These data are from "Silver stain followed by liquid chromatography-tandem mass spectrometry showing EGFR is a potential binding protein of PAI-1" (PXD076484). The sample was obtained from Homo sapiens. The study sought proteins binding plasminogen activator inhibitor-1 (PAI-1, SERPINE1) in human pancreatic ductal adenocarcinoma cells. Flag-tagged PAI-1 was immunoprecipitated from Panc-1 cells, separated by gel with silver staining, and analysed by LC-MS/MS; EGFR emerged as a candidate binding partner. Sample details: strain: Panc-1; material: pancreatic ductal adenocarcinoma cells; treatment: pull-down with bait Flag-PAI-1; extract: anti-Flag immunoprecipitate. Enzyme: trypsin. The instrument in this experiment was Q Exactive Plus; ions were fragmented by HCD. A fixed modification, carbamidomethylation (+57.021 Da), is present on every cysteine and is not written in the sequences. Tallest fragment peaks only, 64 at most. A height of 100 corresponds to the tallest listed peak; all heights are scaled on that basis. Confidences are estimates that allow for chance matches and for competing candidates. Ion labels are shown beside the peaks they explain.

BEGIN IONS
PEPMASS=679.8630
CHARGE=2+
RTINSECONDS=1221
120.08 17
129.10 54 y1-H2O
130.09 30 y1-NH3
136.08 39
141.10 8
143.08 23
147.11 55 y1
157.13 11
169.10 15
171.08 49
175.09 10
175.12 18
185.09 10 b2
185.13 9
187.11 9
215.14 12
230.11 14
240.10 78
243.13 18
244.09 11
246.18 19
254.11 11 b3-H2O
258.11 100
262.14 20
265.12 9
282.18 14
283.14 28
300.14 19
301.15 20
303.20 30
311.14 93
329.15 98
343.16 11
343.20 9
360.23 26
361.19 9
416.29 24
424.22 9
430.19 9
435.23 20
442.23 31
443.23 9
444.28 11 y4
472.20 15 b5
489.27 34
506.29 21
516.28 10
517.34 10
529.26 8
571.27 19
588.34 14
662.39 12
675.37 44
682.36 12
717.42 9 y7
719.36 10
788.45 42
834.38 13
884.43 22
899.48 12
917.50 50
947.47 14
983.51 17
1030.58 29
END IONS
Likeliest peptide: (ac)-AASEAAVVSSPSLK 55%; or (ac)-AASEAVAVSSPSLK 35%
Two adjacent residues could be the other way round.
Measured neutral mass: 1357.711 Da